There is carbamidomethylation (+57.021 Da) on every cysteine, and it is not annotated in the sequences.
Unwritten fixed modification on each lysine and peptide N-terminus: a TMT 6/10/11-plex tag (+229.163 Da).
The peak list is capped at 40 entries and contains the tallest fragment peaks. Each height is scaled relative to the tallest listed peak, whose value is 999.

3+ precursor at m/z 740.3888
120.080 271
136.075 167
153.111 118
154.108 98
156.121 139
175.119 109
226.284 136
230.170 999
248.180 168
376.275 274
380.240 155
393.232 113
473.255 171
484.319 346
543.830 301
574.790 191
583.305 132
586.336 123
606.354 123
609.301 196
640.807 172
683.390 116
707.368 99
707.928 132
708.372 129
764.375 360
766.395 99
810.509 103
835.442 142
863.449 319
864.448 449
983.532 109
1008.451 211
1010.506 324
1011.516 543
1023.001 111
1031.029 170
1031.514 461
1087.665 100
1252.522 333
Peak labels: 376.28 y1 +K, 484.32 y4^2+ +AYK, 606.35 y6^2+ +ED, 393.23 b1 +Y, 764.38 b4 +LM[+15.9949]E[-18.0106], 1008.45 b6 +ED, 1252.52 b8 +ED, 136.08 Imm-Y, 230.17 tag ion
Best candidate: YLM[+15.9949]E[-18.0106]EDEDAYKK
Confidence: 30%
Next best: YLM[+15.9949]EED[-18.0106]EDAYKK [5%]
Measured neutral mass: 2218.145 Da

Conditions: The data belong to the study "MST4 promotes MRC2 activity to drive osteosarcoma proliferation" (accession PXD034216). Sample source (organism): Homo sapiens. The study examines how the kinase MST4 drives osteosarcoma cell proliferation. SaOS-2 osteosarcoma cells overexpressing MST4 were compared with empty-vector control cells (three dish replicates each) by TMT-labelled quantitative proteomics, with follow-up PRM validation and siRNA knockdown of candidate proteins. Sample conditions: strain: SaOS-2; material: osteosarcoma cells; tmt mix: MST4 overexpression and empty vector control, three replicates each. The proteins underwent trypsin digestion. MS instrument: Orbitrap Fusion | fragmentation: HCD.